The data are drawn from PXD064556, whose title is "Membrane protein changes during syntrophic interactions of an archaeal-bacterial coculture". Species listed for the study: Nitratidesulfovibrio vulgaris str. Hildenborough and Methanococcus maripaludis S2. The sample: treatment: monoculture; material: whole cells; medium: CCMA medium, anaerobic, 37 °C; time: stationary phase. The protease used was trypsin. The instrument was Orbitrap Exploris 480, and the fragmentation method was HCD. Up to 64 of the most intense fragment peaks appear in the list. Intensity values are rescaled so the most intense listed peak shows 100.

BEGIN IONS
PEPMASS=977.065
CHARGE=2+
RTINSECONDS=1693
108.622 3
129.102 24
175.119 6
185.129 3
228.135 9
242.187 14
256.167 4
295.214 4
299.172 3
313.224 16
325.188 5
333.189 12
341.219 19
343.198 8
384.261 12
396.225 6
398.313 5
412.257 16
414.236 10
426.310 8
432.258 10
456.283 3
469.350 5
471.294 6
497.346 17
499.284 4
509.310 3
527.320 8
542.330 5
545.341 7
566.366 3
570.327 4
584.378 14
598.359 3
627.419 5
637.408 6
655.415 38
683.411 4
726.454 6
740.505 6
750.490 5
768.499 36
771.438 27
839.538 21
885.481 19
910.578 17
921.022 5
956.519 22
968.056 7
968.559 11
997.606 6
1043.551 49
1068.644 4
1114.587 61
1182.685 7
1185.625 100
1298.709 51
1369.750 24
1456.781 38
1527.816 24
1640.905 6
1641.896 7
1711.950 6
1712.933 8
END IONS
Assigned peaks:
y1	175.119
y3	333.189
y4	432.258
y5	545.341
y7	771.438
y8	885.481
y9	956.519
y10	1043.551
y11	1114.587
y12	1185.625
y13	1298.709
y14	1369.750
y15	1456.781
y16	1527.816
y17	1640.905
y18	1711.950
b2	242.187
b3	313.224
b4	426.310
b5	497.346
b6	584.378
b7	655.415
b8	768.499
b9	839.538
b10	910.578
b11	997.606
b12	1068.644
b13	1182.685
b3-H2O	295.214
b6-H2O	566.366
b7-H2O	637.408
b8-H2O	750.490
a4	398.313
a5	469.350
a7	627.419
a8	740.505
prec-H2O++	968.056
internal AL	185.129
internal ALA	256.167
internal ALAS	343.198
internal KALA	384.261
prec-H2O++ iso1	968.559
y17 iso1	1641.896
Candidate: LKALASAIAASANPEIVSAR
Chance of being right: 0.99
Mods: none
Formula: C85H149N25O27
Theoretical neutral mass: 1952.1055 Da
Share of listed intensity explained: 83%
Order not shown by the fragments: L1-K2, P14-E15, S18-A19